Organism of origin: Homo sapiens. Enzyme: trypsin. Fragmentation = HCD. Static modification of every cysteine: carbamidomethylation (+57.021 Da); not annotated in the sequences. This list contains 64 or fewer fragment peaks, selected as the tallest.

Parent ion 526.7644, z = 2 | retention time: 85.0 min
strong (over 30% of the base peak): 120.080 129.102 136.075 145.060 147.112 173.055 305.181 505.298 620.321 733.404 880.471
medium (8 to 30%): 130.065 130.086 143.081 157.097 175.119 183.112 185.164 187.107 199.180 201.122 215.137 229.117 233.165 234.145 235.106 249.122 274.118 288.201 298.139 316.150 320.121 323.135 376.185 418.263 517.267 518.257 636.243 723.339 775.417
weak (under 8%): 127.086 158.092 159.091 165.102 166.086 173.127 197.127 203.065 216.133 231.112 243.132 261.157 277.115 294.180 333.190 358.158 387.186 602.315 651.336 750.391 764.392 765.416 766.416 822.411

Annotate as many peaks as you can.
b(1) at 173.055, imm. F at 120.080, y(6) at 620.321, y(7) at 733.404, y(1)-H2O at 129.102, y(8) at 880.471, a(1) at 145.060, y(3) at 305.181, y(5) at 505.298, y(1) at 147.112, y(2) at 234.145, b(2) at 320.121, y(4)-NH3++ at 201.122, int(LDS-H2O) at 298.139, int(FL-CO) at 233.165, int(LD) at 229.117, y(1)-NH3 at 130.086, y(4) at 418.263, int(LDS) at 316.150, precursor-NH3++ at 518.257, int(FLD) at 376.185, int(FL) at 261.157, y(6)-H2O at 602.315, y(2)-H2O at 216.133, int(DS) at 203.065, int(DSLA) at 387.186

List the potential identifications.
[+43.0058]-EFLDSLASK 99%

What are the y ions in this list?
y1, y2, y3, y4, y5, y6, y7 and y8.